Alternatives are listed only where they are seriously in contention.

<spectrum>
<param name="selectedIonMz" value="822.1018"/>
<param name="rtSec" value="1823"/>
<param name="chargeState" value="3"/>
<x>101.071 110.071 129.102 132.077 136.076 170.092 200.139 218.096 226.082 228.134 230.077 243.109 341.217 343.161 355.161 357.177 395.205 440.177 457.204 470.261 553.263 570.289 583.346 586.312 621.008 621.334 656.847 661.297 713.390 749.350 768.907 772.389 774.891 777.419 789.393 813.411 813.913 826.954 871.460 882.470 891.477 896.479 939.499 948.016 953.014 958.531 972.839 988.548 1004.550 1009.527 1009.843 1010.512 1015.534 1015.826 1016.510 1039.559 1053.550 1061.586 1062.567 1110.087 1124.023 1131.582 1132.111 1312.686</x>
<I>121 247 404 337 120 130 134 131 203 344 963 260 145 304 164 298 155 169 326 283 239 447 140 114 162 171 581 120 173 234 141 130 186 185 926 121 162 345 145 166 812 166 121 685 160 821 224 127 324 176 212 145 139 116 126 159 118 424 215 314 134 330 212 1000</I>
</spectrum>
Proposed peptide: DNLNLIEVQIPAADPAKREETK
Estimated confidence: very likely, 90%
Mods: none
Molecular formula: C106H178N30O37
Calculated mass: 2463.2969 Da
Error: -5.4 ppm
Share of listed intensity explained: 58%
Cleavages seen: 10 of 21
Precursor neutral mass: 2463.284 Da
Annotation:
1312.686  y12
230.077  b2
958.531  y8
891.477  y16²⁺
948.016  y17²⁺
656.847  y12²⁺
570.289  b5
1061.586  y19²⁺
129.102  y1-H2O
826.954  y15²⁺
228.134  int. NL
457.204  b4
1004.550  y18²⁺
343.161  b3
357.177  int. EVQ
470.261  int. NLIE
553.263  b5-NH3
777.419  y14²⁺
713.390  y13²⁺
440.177  b4-NH3
882.470  y16-H2O²⁺
355.161  int. PAAD
341.217  int. LNL
768.907  y14-NH3²⁺
200.139  int. AK
101.071  imm(Q)
939.499  y17-NH3²⁺

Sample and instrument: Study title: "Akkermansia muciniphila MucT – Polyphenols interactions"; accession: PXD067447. The sample derives from Akkermansia muciniphila ATCC BAA-835. Cell pellets lysed by sonication in Tris buffer, proteins reduced, alkylated and trypsin digested; peptides analysed by nanoLC-MS/MS on an nLC1000 with an Orbitrap Exploris 480. Conditions of this sample: strain: MucT (ATCC BAA-835); material: cells; medium: basal medium; treatment: vehicle control; time: 12 h. The proteins underwent trypsin digestion. Fragment spectra were generated by HCD and measured on Orbitrap Exploris 480.